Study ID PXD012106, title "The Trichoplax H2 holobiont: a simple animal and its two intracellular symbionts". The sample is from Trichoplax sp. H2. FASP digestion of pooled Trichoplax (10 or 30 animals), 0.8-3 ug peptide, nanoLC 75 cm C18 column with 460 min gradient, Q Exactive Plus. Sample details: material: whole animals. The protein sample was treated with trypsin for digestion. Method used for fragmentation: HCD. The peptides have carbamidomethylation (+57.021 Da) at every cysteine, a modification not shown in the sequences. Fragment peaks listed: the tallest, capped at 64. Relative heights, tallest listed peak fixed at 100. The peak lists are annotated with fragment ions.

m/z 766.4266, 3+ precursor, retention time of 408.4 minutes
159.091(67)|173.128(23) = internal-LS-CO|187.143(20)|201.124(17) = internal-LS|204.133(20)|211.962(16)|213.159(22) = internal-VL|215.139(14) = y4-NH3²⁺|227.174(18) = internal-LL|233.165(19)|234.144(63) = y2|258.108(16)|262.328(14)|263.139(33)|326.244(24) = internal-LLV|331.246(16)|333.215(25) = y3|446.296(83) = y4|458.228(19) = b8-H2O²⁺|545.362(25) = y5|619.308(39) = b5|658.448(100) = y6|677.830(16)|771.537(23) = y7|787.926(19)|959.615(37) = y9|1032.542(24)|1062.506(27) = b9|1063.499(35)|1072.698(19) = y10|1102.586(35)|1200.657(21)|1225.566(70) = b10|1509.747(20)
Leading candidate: KEDFVLNSEYLSTLLVIVSK
Chance of being right: 99%
PTMs: none
Molecular formula: C106H173N23O33
Theoretical neutral mass: 2296.2566 Da
Mass error: +0.6 ppm
Matched intensity: 62%
Bond coverage: 10 of 19
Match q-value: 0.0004
Protein: V-type proton ATPase subunit C (TRIADDRAFT_19844, B3RKI5)
Precursor neutral mass: 2296.258 Da